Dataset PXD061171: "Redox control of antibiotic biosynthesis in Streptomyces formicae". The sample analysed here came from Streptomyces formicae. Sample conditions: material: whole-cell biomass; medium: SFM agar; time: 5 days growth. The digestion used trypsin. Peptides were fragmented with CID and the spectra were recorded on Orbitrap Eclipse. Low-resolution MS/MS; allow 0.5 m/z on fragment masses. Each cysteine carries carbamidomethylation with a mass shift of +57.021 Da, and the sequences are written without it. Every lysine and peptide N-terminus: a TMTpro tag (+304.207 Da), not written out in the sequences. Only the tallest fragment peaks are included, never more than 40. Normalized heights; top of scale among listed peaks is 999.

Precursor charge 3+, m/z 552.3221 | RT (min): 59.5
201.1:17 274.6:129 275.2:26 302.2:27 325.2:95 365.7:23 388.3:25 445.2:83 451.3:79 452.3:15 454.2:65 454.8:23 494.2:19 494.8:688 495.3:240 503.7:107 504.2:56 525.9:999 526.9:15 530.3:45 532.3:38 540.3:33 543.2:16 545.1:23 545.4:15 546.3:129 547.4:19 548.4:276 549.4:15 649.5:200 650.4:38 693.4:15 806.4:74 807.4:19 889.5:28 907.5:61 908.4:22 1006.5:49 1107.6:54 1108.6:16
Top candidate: SGDELTVTPK (99%)
PTMs: only the fixed ones; Formula: C60[13C]14H125N13[15N]4O24; Calculated mass: 1653.9434 Da; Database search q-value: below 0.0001; Protein match: Aminopeptidase N (KY5_1178, A0A291Q3X4); Protein positions: 119-128; Protein's organism: Streptomyces formicae; Measured neutral mass: 1653.944 Da
Interpreted peaks: 451.3 -> y1 +K, 548.4 -> y2 +P, 274.6 -> y2++, 649.5 -> y3 +T, 325.2 -> y3++, 806.4 -> b5, 907.5 -> b6 +T, 454.2 -> b6++, 1006.5 -> b7 +V, 503.7 -> b7++, 1107.6 -> b8 +T, 530.3 -> y2-H2O, 889.5 -> b6-H2O, 445.2 -> b6-H2O++, 494.8 -> b7-H2O++, 452.3 -> y1 13C, 549.4 -> y2 13C, 650.4 -> y3 13C, 807.4 -> b5 13C, 908.4 -> b6 13C, 1108.6 -> b8 13C